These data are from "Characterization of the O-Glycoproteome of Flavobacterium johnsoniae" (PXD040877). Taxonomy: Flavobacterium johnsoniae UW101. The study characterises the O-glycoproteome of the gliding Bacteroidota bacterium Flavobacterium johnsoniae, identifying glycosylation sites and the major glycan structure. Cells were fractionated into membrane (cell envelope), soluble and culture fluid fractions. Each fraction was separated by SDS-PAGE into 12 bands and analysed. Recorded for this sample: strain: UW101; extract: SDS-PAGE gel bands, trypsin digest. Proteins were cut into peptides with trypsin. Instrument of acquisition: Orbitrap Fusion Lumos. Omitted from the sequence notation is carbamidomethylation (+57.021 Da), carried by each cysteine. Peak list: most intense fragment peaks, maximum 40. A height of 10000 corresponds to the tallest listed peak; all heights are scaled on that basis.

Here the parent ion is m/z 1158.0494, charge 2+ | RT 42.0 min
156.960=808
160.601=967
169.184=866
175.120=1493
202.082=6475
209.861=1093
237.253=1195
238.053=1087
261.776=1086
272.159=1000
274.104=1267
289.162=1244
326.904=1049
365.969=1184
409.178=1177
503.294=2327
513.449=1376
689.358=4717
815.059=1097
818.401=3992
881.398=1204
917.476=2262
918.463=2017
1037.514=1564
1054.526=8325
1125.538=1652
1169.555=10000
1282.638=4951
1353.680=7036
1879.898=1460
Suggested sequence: SNITGDM[+15.9949]NIAIDHVEGELTNR
Posterior probability: 99%
Modifications: oxidation on M7 | Elemental formula: C94H155N29O37S | Precursor mass error: -0.7 ppm | Share of listed intensity explained: 73% | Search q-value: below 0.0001 | Source protein: T9SS type A sorting domain-containing protein (Fjoh_3108, A5FF99) | Organism: Flavobacterium johnsoniae | Neutral mass: 2314.084 Da | Stretches of unproven order: S1-N2, I3-I9, G16-E17, L18-T19
Fragment matches: y1 = 175.120; b2 = 202.082; ITG internal = 272.159; TGD internal = 274.104; y2 = 289.162; y4 = 503.294; y6 = 689.358; y7 = 818.401; y8 = 917.476; y9 = 1054.526; y10 = 1169.555; y11 = 1282.638; y12 = 1353.680